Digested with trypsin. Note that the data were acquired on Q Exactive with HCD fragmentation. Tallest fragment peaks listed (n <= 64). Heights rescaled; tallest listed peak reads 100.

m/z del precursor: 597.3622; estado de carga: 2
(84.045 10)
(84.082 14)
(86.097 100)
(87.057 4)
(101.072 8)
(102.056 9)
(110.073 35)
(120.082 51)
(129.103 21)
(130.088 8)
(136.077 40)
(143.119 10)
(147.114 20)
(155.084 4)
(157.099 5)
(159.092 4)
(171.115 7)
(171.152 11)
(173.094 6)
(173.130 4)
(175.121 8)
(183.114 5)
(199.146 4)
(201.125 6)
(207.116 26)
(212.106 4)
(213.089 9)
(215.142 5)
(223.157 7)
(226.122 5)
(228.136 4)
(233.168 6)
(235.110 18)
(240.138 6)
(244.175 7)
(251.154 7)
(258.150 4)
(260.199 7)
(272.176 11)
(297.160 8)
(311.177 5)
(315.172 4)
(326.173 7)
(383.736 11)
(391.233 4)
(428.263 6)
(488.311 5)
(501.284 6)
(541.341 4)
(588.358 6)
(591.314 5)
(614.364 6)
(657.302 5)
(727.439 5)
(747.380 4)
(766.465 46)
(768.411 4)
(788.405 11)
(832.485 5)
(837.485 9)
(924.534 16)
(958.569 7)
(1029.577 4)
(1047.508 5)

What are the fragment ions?
175.121 → y1 +R
272.176 → y2 +P
428.263 → y4 +GV
541.341 → y5 +L
766.465 → y7 +PQ
383.736 → y7 2+
837.485 → y8 +A
924.534 → y9 +S
157.099 → b2 +VG
129.103 → a2
588.358 → p-H2O 2+
297.160 → internal-APQ
84.045 → imm. Q-NH3
86.097 → imm. L/I
101.072 → imm. Q

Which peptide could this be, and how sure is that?
1. VGLSAPQLGVPR 99%

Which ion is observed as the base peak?
m/z 86.097 corresponds to imm. L/I, i.e. the immonium ion of leucine or isoleucine.

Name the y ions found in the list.
y1, y2, y4, y5, y7, y8 and y9.